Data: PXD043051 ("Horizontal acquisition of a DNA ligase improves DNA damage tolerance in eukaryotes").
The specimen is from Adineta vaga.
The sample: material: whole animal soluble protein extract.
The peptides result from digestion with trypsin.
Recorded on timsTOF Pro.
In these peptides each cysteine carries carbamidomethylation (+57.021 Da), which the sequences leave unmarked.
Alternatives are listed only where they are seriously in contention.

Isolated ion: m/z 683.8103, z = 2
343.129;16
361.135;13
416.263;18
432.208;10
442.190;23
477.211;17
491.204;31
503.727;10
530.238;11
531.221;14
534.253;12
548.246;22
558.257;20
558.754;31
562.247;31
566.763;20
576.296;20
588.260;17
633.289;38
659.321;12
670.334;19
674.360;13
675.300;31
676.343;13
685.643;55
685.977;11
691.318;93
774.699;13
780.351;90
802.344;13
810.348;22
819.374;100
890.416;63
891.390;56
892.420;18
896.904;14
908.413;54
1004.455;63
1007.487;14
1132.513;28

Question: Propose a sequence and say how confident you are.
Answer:
#1 SFQNAQDCGALR, probability 0.99

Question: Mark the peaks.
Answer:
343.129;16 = none
361.135;13 = none
416.263;18 = y4
432.208;10 = none
442.190;23 = none
477.211;17 = b4
491.204;31 = none
503.727;10 = none
530.238;11 = b5-18
531.221;14 = b5-17
534.253;12 = none
548.246;22 = b5
558.257;20 = y10-17^2
558.754;31 = none
562.247;31 = none
566.763;20 = y10^2
576.296;20 = y5
588.260;17 = none
633.289;38 = none
659.321;12 = none
670.334;19 = none
674.360;13 = none
675.300;31 = precursor-17^2
676.343;13 = none
685.643;55 = none
685.977;11 = none
691.318;93 = y6
774.699;13 = none
780.351;90 = none
802.344;13 = y7-17
810.348;22 = none
819.374;100 = y7
890.416;63 = y8
891.390;56 = none
892.420;18 = none
896.904;14 = none
908.413;54 = none
1004.455;63 = y9
1007.487;14 = none
1132.513;28 = y10

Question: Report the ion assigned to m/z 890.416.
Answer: At m/z 890.416 the ion is y8, which denotes the last 8 residues (AQDCGALR), charge 1+.

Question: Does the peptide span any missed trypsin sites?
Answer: No missed cleavages.

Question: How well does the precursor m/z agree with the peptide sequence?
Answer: Referenced to the computed m/z of 683.8121, the error is -2.6 ppm.